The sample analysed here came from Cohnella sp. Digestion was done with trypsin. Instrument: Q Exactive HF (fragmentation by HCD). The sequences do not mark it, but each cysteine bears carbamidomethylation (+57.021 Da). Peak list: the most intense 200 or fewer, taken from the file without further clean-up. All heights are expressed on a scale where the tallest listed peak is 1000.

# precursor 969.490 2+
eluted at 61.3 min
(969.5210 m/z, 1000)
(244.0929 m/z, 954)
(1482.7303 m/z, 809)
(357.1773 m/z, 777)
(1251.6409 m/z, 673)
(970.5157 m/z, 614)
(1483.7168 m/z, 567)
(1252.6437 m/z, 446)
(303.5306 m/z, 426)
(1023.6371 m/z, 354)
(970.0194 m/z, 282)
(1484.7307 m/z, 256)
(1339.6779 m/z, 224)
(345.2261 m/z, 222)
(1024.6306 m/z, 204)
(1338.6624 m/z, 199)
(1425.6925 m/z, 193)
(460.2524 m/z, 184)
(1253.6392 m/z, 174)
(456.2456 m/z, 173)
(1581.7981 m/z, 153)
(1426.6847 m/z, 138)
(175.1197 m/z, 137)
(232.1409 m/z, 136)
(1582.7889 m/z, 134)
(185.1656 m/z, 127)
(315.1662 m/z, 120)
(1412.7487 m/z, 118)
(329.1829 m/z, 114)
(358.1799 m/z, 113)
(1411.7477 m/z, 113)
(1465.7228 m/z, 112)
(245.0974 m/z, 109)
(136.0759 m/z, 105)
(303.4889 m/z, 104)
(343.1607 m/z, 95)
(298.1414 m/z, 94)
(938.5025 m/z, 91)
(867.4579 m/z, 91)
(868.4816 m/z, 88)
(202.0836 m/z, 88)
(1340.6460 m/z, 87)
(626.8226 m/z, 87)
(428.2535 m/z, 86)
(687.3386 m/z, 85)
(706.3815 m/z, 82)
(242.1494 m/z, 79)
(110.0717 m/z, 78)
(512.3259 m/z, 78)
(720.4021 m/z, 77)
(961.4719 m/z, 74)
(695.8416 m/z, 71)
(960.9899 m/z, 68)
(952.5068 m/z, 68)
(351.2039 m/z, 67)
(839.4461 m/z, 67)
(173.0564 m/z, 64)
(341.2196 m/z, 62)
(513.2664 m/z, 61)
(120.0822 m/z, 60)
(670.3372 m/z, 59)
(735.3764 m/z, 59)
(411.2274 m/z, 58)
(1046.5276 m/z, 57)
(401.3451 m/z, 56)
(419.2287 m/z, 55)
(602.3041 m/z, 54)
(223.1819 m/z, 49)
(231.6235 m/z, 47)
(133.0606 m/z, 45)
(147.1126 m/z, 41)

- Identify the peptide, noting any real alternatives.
  - DGALVGSSPSEAFFIDIGR - 99%

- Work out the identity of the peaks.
  * 120.0822 = imm. F
* 173.0564 = b(2)
* 175.1197 = y(1)
* 232.1409 = y(2)
* 242.1494 = internal-GAL
* 244.0929 = b(3)
* 245.0974 = b(3) iso1
* 329.1829 = a(4)
* 341.2196 = internal-GALV
* 345.2261 = y(3)
* 357.1773 = b(4)
* 358.1799 = b(4) iso1
* 428.2535 = a(5)
* 456.2456 = b(5)
* 460.2524 = y(4)
* 513.2664 = b(6)
* 687.3386 = b(8)
* 720.4021 = y(6)
* 867.4579 = y(7)
* 938.5025 = y(8)
* 960.9899 = precursor-NH3(2+)
* 1251.6409 = y(11)
* 1252.6437 = y(11) iso1
* 1253.6392 = y(11) iso2
* 1338.6624 = y(12)
* 1425.6925 = y(13)
* 1426.6847 = y(13) iso1
* 1465.7228 = y(14)-NH3
* 1482.7303 = y(14)
* 1581.7981 = y(15)
* 1582.7889 = y(15) iso1

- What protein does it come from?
  Phage tail sheath subtilisin-like domain-containing protein (KB449_11860, A0ABT6TG29, Cohnella hashimotonis), residues 512 to 530.

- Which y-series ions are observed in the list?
  y1, y2, y3, y4, y6, y7, y8, y11, y12, y13, y14 and y15.